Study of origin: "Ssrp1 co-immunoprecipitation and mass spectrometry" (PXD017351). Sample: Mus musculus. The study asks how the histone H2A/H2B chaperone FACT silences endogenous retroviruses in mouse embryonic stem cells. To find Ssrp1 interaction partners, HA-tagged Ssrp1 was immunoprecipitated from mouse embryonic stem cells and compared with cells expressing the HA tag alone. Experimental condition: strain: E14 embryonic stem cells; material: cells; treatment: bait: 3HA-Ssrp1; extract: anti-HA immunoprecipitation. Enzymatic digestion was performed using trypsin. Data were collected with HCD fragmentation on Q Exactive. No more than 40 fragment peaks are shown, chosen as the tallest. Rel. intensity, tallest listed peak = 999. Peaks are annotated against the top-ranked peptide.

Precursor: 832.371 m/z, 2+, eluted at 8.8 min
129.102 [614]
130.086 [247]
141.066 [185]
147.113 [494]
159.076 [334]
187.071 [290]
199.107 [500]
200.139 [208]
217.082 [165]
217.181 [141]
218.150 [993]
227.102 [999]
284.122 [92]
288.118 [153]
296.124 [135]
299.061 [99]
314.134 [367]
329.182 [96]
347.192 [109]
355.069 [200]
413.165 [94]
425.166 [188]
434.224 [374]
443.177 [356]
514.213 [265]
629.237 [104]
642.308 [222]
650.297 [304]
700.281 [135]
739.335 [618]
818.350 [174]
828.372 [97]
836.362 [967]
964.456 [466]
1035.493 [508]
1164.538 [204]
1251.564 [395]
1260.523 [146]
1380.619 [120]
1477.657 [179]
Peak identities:
| m/z | ion |
|---|---|
| 147.113 | y1 |
| 218.150 | y2 |
| 347.192 | y3 |
| 434.224 | y4 |
| 650.297 | y6 |
| 836.362 | y8 |
| 964.456 | y9 |
| 1035.493 | y10 |
| 1164.538 | y11 |
| 1251.564 | y12 |
| 1380.619 | y13 |
| 1477.657 | y14 |
| 739.335 | y14^2 |
| 187.071 | b2 |
| 284.122 | b3 |
| 413.165 | b4 |
| 629.237 | b6 |
| 700.281 | b7 |
| 828.372 | b8 |
| 129.102 | y1-18 |
| 130.086 | y1-17 |
| 200.139 | y2-18 |
| 329.182 | y3-18 |
| 818.350 | y8-18 |
| 159.076 | a2 |
| 199.107 | internal-EP-28 |
| 217.082 | internal-ES |
| 227.102 | internal-EP |
| 288.118 | internal-SEA |
| 296.124 | internal-PES-18 |
| 314.134 | internal-PES |
| 443.177 | internal-EPES |
| 514.213 | internal-PESEA |
| 642.308 | internal-PESEAK |
Candidates:
* GEPESEAKGESESEAK	99%
Mods: none
Chemical formula: C66H106N18O32
Monoisotopic mass: 1662.7221 Da
Intensity explained: 92%
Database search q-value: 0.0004
Species: Mus musculus
Observed mass: 1662.727 Da